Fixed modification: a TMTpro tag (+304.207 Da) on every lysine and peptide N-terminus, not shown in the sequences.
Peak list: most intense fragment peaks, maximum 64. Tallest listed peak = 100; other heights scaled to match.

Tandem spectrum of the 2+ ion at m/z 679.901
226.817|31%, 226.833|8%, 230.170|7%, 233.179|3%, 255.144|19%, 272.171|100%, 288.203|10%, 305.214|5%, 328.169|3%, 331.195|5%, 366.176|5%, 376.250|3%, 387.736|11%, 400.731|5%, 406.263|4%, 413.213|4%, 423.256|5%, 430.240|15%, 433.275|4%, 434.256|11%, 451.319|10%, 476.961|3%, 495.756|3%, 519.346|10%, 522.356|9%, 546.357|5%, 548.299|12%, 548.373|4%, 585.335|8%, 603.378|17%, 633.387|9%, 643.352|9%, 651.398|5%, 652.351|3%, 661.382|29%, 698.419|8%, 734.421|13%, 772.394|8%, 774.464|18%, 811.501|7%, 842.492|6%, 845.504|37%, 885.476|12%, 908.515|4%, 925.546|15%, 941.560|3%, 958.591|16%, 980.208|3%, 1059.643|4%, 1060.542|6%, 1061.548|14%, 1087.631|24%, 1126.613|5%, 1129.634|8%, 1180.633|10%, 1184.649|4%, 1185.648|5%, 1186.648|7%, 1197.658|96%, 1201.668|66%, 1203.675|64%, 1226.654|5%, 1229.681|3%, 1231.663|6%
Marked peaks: 255.144 -> y2-NH3, 272.171 -> y2, 305.214 -> cleaved tag, 434.256 -> b1, 548.299 -> b2, 585.335 -> y5, 633.387 -> a3, 661.382 -> b3, 698.419 -> y6, 774.464 -> b4, 811.501 -> y7, 845.504 -> b5, 908.515 -> y8-NH3, 925.546 -> y8, 941.560 -> b6-NH3, 958.591 -> b6, 1087.631 -> b7
Peptide candidates:
  ENILALEPR [99%]
Bond coverage: 7 of 8
Further peaks fit a co-eluting peptide: AGLGMM[Oxidation]DGVLENVPSAR/3 at m/z 679.69, with 430.240 -> y4, 433.275 -> b2, 546.357 -> b3, 603.378 -> b4, 643.352 -> y6, 734.421 -> b5, 772.394 -> y7, 885.476 -> y8

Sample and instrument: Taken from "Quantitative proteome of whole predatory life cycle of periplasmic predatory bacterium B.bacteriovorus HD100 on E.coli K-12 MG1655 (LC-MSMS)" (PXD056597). Species sampled: Bdellovibrio bacteriovorus HD100. Digestion was done with trypsin. Source instrument: Orbitrap Fusion Lumos.